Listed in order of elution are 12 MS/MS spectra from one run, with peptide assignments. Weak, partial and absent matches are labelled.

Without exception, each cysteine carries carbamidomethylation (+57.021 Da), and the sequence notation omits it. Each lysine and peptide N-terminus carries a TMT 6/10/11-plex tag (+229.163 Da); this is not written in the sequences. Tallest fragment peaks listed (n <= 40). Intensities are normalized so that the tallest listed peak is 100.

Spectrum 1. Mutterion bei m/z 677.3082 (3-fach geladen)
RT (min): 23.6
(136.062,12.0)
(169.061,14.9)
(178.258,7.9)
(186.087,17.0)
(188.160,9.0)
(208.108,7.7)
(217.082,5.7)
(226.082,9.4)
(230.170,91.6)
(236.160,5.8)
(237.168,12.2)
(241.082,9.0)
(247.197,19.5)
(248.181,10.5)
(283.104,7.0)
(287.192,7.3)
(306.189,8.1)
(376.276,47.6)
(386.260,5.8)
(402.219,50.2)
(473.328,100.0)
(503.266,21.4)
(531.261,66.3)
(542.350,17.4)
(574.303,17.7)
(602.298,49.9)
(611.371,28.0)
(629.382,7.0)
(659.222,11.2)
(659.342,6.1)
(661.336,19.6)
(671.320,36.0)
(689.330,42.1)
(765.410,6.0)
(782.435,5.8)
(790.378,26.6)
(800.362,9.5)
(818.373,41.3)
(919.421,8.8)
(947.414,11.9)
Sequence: GDEASEEGQNGSS[Phospho]PK [probable, 95%] or GDEASEEGQNGS[Phospho]SPK [unlikely, 5%]
The site of the modification is ambiguous.
Formula: C73[13C]8H131N20[15N]2O36P; Share of listed intensity explained: 79%; Backbone bonds with an ion: 9 of 14; From protein: Alpha-adducin (ADD1, P35611)
Explained peaks for the first candidate:
internal GQ	186.087
internal SE	217.082
intact tag	230.170
y(2)^2	237.168
b(1)	287.192
y(1)	376.276
b(2)	402.219
y(2)	473.328
a(3)	503.266
b(3)	531.261
y(3)-H3PO4	542.350
a(4)	574.303
b(4)	602.298
y(4)-H3PO4	629.382
a(5)	661.336
b(5)-H2O	671.320
b(5)	689.330
a(6)	790.378
b(6)-H2O	800.362
b(6)	818.373
a(7)	919.421
b(7)	947.414

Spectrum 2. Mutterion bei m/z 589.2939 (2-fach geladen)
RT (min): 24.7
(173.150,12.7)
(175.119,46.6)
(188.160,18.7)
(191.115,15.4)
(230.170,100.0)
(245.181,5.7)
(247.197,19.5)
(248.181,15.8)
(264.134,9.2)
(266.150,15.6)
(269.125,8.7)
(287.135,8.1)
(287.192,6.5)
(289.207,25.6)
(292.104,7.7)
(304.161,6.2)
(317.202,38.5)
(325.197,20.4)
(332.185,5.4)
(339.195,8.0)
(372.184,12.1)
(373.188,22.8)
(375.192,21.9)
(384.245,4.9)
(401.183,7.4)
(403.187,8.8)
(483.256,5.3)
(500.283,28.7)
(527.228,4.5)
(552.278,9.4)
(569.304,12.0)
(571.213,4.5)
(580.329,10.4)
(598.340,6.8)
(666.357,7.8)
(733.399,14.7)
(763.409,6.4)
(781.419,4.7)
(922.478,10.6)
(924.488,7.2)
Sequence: SPPS[Phospho]PVER [confident, 98%]
Formula: C45[13C]4H82N12[15N]O18P; Share of listed intensity explained: 49%; Backbone bonds with an ion: 4 of 7; From protein: A-kinase anchor protein 12 (AKAP12, Q02952)
Explained peaks:
y(1)	175.119
intact tag	230.170
y(2)-NH3	287.135
a(1)	289.207
y(2)	304.161
b(1)	317.202
y(4)-NH3	483.256
y(4)	500.283
y(5)-H3PO4	569.304
b(4)-H3PO4	580.329
y(6)-H3PO4	666.357
y(7)-H3PO4	763.409

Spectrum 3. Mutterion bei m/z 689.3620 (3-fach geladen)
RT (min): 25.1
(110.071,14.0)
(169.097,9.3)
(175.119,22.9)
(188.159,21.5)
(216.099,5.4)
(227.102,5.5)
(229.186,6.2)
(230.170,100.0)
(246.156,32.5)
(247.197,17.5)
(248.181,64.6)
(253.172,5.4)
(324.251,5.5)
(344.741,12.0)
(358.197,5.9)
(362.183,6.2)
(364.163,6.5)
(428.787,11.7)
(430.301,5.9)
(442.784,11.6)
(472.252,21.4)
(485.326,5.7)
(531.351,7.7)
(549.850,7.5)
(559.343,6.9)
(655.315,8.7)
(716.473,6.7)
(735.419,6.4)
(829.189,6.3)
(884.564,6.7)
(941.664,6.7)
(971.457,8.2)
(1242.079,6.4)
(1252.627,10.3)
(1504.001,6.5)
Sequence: KEPAITSQNS[Phospho]PEAR [probable, 95%]
Formula: C79[13C]8H147N22[15N]2O31P; Share of listed intensity explained: 48%; Backbone bonds with an ion: 6 of 13; From protein: Transcription elongation factor A protein 1 (TCEA1, P23193)
Explained peaks:
y(1)	175.119
intact tag	230.170
y(2)	246.156
b(4)^2	442.784
y(4)	472.252
b(6)^2	549.850
y(6)-H3PO4	655.315
b(2)	716.473
b(4)	884.564
y(9)-H3PO4	971.457
y(12)-H3PO4	1252.627

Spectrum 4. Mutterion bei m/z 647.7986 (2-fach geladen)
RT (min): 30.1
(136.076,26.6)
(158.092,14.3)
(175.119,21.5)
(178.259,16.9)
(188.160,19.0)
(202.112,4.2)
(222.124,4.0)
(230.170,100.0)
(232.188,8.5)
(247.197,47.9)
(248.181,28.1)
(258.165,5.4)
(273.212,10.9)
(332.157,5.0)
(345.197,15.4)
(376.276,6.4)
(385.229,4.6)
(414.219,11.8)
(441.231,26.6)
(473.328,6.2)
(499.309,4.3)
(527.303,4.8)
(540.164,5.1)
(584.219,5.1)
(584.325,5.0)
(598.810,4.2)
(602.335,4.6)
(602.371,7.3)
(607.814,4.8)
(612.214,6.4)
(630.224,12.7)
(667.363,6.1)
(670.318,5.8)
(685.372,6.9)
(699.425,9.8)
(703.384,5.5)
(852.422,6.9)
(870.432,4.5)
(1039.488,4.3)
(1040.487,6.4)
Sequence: DS[Phospho]LGTYSSR [probable, 95%]
Formula: C48[13C]4H85N13[15N]O22P; Share of listed intensity explained: 45%; Backbone bonds with an ion: 3 of 8; From protein: 182 kDa tankyrase-1-binding protein (TNKS1BP1, Q9C0C2)
Explained peaks:
Y immonium	136.076
y(1)-NH3	158.092
y(1)	175.119
intact tag	230.170
y(3)-NH3	332.157
b(1)	345.197
b(2)-H3PO4	414.219
b(3)-H3PO4	527.303
b(4)-H3PO4	584.325
prec-H3PO4^2	598.810
y(6)	670.318
b(5)-H3PO4	685.372
y(8)-H3PO4	852.422

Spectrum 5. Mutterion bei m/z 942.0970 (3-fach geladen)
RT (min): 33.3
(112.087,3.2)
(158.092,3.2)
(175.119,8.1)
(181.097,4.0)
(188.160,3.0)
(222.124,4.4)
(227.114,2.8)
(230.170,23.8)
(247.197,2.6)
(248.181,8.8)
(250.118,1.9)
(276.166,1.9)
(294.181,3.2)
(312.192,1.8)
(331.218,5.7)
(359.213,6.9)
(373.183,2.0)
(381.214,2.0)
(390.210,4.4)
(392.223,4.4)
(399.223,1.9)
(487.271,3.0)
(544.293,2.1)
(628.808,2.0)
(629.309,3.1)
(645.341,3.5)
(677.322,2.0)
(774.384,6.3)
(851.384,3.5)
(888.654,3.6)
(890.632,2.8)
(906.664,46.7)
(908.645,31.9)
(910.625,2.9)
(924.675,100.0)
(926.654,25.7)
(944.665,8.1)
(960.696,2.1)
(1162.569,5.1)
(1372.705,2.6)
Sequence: EQGTES[Phospho]RSST[Phospho]PLPTISSSAENTR [unlikely, 25%] or EQGTESRS[Phospho]ST[Phospho]PLPTISSSAENTR [unlikely, 20%] or EQGTESRSS[Phospho]T[Phospho]PLPTISSSAENTR [unlikely, 20%] or EQGTES[Phospho]RSS[Phospho]TPLPTISSSAENTR [unlikely, 10%] or another sequence or form [unlikely, 25%]
The site of the modification is ambiguous.
Explained peaks for the first candidate:
R-NH3 immonium	112.087
y(1)-NH3	158.092
y(1)	175.119
intact tag	230.170
y(2)	276.166
a(1)	331.218
b(1)	359.213
y(3)-NH3	373.183
y(3)	390.210
b(2)	487.271
b(3)	544.293
b(4)	645.341
y(6)	677.322
b(5)	774.384
y(8)	851.384
y(11)	1162.569
y(13)	1372.705

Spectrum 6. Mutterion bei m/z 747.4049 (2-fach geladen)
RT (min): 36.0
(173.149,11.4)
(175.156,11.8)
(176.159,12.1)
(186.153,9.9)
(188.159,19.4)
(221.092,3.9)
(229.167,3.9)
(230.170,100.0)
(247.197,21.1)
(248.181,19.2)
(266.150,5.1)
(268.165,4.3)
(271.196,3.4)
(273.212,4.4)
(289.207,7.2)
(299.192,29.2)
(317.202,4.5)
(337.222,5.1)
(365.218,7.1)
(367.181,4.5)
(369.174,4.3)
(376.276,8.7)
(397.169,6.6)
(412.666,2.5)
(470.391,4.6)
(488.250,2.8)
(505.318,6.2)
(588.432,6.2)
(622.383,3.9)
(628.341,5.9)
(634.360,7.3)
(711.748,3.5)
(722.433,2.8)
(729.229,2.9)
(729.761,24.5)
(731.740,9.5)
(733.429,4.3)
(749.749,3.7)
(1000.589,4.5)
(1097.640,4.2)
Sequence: S[Phospho]PPAVVEEK [probable, 90%]
Formula: C58[13C]8H111N12[15N]2O22P; Share of listed intensity explained: 36%; Backbone bonds with an ion: 6 of 8; From protein: Zinc finger protein 618 (ZNF618, Q5T7W0)
Explained peaks:
intact tag	230.170
a(1)	369.174
y(1)	376.276
b(1)	397.169
y(2)	505.318
y(3)	634.360
y(4)	733.429
y(7)	1000.589
y(8)	1097.640

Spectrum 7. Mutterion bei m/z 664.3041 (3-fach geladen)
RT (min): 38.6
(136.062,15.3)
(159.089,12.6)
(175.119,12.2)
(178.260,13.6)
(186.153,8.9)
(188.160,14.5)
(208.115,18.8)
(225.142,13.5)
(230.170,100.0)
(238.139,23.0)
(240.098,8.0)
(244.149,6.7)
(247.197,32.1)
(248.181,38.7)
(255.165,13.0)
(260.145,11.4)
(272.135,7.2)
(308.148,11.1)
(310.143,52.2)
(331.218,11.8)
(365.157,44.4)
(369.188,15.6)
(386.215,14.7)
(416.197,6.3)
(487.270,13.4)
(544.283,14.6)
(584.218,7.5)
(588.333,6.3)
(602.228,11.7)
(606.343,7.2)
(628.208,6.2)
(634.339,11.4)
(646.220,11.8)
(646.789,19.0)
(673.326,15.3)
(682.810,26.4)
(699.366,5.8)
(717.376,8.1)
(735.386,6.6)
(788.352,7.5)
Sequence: TS[Phospho]SFTEQLDEGTPNR [possible, 40%] or TSS[Phospho]FTEQLDEGTPNR [unlikely, 35%] or TSSFT[Phospho]EQLDEGTPNR [unlikely, 25%]
The site of the modification is ambiguous.
From protein: Golgin subfamily A member 4 (GOLGA4, Q13439)
Explained peaks for the first candidate:
y(1)	175.119
intact tag	230.170
y(2)-NH3	272.135
b(1)	331.218
y(3)-NH3	369.188
y(3)	386.215
y(5)	544.283
b(4)-H3PO4	634.339
y(6)	673.326
b(5)-H3PO4	735.386
y(7)	788.352

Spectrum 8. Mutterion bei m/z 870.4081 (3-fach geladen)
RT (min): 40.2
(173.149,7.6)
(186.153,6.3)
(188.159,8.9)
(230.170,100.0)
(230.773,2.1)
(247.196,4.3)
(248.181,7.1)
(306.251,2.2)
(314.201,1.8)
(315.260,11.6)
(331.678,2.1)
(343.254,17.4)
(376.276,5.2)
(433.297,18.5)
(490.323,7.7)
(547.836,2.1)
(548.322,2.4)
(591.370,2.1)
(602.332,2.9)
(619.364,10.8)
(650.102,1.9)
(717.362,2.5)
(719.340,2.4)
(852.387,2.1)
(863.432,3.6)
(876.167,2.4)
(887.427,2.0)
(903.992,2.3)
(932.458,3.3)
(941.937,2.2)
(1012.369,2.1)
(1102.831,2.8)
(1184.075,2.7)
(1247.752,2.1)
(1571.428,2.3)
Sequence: LFEES[Phospho]DDKEDEDADGK [confident, 99%]
Formula: C99[13C]12H173N21[15N]3O45P; Share of listed intensity explained: 72%; Backbone bonds with an ion: 7 of 15; From protein: 17S U2 SnRNP complex component HTATSF1 (HTATSF1, O43719)
Explained peaks:
intact tag	230.170
a(1)	315.260
b(1)	343.254
y(1)	376.276
y(2)	433.297
b(2)	490.323
y(3)	548.322
a(3)	591.370
y(4)-NH3	602.332
b(3)	619.364
y(5)-NH3	717.362
y(6)	863.432
b(6)-H3PO4	932.458

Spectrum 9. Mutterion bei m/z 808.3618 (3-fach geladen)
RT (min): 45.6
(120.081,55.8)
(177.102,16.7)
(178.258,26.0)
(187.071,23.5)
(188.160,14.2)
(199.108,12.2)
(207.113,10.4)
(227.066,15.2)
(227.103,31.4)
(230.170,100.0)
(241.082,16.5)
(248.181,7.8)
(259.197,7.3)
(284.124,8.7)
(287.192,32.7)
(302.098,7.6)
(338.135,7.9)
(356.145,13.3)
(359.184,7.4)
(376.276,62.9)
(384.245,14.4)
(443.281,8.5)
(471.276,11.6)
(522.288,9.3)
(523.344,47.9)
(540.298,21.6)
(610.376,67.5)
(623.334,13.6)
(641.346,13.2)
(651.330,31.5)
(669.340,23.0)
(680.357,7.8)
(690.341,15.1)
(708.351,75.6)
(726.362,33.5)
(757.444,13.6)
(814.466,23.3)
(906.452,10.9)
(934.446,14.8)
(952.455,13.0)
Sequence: GPSS[Phospho]EGPEEEDGEGFSFK [probable, 95%]
Formula: C96[13C]8H154N21[15N]2O41P; Share of listed intensity explained: 68%; Backbone bonds with an ion: 8 of 17; From protein: Matrix-remodeling-associated protein 7 (MXRA7, P84157)
Explained peaks:
F immonium	120.081
internal EG	187.071
internal PE-CO	199.108
internal PE	227.103
intact tag	230.170
a(1)	259.197
internal EGP	284.124
b(1)	287.192
internal EDG	302.098
internal PEE-H2O	338.135
internal PEE	356.145
y(1)	376.276
b(2)	384.245
a(3)	443.281
b(3)	471.276
y(2)	523.344
b(4)-H3PO4	540.298
y(3)	610.376
b(5)-H3PO4	669.340
b(6)-H3PO4	726.362
y(4)	757.444
y(5)	814.466
b(8)-H3PO4	952.455

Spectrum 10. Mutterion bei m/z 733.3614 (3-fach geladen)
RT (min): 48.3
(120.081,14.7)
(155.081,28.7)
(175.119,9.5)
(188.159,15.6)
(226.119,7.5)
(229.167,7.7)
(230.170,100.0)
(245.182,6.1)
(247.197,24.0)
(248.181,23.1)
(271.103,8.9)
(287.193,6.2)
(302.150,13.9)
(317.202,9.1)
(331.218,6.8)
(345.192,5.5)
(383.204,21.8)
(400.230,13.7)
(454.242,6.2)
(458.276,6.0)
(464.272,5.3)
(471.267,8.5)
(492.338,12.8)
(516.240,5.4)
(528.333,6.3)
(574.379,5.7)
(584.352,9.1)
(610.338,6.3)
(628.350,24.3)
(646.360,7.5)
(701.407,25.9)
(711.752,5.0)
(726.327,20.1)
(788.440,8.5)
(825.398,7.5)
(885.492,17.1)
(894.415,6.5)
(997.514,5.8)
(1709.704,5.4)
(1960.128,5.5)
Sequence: TS[Phospho]LDVSNSAEPGFLAPGAR [confident, 98%]
Formula: C89[13C]4H150N24[15N]O34P; Share of listed intensity explained: 57%; Backbone bonds with an ion: 9 of 18; From protein: Neuron navigator 1 (NAV1, Q8NEY1)
Explained peaks:
F immonium	120.081
y(1)	175.119
internal APG	226.119
intact tag	230.170
internal PGF	302.150
b(1)	331.218
y(4)-NH3	383.204
y(4)	400.230
y(5)-NH3	454.242
y(5)	471.267
y(6)	584.352
b(4)-H3PO4	628.350
b(4)	726.327
y(8)	788.440
b(5)	825.398
y(9)	885.492
b(6)-H2O	894.415
y(10)-NH3	997.514

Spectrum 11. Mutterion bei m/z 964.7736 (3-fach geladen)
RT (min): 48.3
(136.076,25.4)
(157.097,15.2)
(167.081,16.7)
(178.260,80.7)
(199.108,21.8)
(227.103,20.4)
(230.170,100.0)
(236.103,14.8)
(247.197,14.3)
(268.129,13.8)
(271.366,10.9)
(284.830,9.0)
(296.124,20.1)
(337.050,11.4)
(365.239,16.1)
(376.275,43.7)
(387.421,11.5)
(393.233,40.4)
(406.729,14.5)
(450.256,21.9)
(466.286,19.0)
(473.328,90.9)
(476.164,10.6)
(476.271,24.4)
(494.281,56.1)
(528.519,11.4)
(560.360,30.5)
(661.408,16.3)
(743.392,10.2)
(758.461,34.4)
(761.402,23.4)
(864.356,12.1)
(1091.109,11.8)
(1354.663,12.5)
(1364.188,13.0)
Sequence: YTPTS[Phospho]PSYS[Phospho]PSSPEYTPTSPK [unlikely, 20%] or YTPTS[Phospho]PSYSPSS[Phospho]PEYTPTSPK [unlikely, 15%] or YTPTS[Phospho]PSYSPSSPEYT[Phospho]PTSPK [unlikely, 15%] or another sequence or form [possible, 50%]
The site of the modification is ambiguous.
Explained peaks for the first candidate:
Y immonium	136.076
internal TP	199.108
internal PE	227.103
intact tag	230.170
a(1)	365.239
y(1)	376.275
b(1)	393.233
a(2)	466.286
y(2)	473.328
b(2)-H2O	476.271
b(2)	494.281
y(3)	560.360
y(4)	661.408
y(5)	758.461
b(5)-H3PO4	761.402

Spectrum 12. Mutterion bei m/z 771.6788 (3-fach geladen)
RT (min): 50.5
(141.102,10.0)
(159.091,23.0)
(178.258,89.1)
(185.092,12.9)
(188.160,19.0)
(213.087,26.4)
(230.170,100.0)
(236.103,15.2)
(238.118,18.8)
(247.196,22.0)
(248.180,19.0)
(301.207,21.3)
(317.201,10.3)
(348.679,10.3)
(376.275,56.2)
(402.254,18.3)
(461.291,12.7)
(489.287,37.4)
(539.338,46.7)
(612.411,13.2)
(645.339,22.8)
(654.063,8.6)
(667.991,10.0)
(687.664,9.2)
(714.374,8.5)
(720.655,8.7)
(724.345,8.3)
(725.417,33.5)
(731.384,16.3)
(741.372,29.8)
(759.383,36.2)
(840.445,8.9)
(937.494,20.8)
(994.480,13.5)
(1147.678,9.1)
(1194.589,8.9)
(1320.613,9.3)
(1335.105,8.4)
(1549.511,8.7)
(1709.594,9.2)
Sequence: ATSSS[Phospho]NPSS[Phospho]PAPDWYK [possible, 45%] or ATSS[Phospho]SNPSS[Phospho]PAPDWYK [unlikely, 30%] or ATSSS[Phospho]NPS[Phospho]SPAPDWYK [unlikely, 10%] or ATSS[Phospho]SNPS[Phospho]SPAPDWYK [unlikely, 5%]
The site of the modification is ambiguous.
From protein: Transcriptional regulator ATRX (ATRX, P46100)
Explained peaks for the first candidate:
W immonium	159.091
intact tag	230.170
b(1)	301.207
y(1)	376.275
b(2)	402.254
a(3)	461.291
b(3)	489.287
y(2)	539.338
b(5)-H3PO4	645.339
y(3)	725.417
b(6)-H3PO4	759.383
y(4)	840.445
y(5)	937.494

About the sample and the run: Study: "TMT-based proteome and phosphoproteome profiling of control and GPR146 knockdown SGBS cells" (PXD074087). Sample species: Homo sapiens. Urea lysis, TCEP/chloroacetamide, Lys-C/trypsin digestion, HLB desalting; TiO2 phosphopeptide enrichment; TMT6plex labelling, pooling, high-pH RP fractionation; nLC1000 with 50 cm EasySpray C18, 70 min gradient, Orbitrap Fusion Lumos DDA positive mode, HCD. Sample details: strain: SGBS; material: preadipocyte cells; extract: TiO2-enriched phosphopeptides; multiplexed conditions: control and GPR146 knockdown, 3 replicates each. Proteolysis: trypsin. Measured on Orbitrap Fusion Lumos (HCD).